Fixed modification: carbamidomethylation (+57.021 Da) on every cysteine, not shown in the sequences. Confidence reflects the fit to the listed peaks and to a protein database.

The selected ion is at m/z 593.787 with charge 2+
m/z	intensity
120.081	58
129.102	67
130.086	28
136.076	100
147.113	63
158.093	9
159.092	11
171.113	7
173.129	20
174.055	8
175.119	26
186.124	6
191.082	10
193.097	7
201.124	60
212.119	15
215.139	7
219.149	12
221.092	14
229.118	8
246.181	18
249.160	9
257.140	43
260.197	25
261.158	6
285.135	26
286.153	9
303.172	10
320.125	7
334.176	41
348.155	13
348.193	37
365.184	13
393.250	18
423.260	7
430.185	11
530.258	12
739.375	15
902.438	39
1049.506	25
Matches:
1. HFYSSYVQR - confident
Modifications: none; Elemental formula: C55H75N15O15; Calculated mass: 1185.5567 Da; Protein: Conserved domain protein (TDE_1725, Q73LY7); Species: Treponema denticola; Measured neutral mass: 1185.559 Da; Residues the ladder does not order: S4-Q8
What each peak is: 120.081 is immonium F; 136.076 is immonium Y; 158.093 is y1-NH3+; 175.119 is y1+; 257.140 is a2+; 285.135 is b2+; 286.153 is y2-NH3+; 430.185 is b3-H2O+; 739.375 is y6+; 902.438 is y7+; 1049.506 is y8+

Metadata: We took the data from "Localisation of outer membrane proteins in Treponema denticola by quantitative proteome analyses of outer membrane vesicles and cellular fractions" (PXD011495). Organism: Treponema denticola ATCC 35405. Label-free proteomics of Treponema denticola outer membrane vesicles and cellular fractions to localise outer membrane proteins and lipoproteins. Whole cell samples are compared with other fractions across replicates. SDS-PAGE for 6 min, in-gel trypsin digestion, Orbitrap (Q Exactive) LC-MS/MS, label-free quantification with MaxQuant. Sample details: strain: ATCC 35405. The digestion used trypsin. Instrument and fragmentation method: Q Exactive, HCD.